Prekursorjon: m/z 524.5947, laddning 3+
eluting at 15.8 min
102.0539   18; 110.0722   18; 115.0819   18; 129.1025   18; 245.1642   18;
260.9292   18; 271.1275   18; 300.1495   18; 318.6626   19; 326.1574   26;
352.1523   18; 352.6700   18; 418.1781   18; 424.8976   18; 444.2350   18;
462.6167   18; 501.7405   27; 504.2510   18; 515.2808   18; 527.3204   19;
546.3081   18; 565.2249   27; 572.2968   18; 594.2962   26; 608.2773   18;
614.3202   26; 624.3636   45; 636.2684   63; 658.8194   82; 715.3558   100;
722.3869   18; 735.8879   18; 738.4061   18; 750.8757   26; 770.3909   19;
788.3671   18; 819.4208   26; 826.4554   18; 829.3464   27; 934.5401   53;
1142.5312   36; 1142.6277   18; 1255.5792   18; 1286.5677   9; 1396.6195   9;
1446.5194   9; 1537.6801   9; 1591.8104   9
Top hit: AALENADRQDVVDR
Estimated confidence: fairly high, 90%
Mods: none | Chemical formula: C63H106N22O25 | Calculated mass: 1570.7699 Da | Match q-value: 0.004 | Protein's organism: Cyprinus carpio | Neutral mass: 1570.762 Da
Fragment assignments: 715.3558: y12(2+) | 658.8194: y11(2+) | 594.2962: y10(2+) | 750.8757: y13(2+) | 102.0539: immonium E | 444.2350: y7(2+)

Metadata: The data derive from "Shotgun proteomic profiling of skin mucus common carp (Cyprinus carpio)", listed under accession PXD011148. The material is from Cyprinus carpio. The sample: material: skin mucus; treatment: non-exposed control; group: non-exposed control. Proteins were cut into peptides with trypsin. Spectra were acquired on TripleTOF 5600.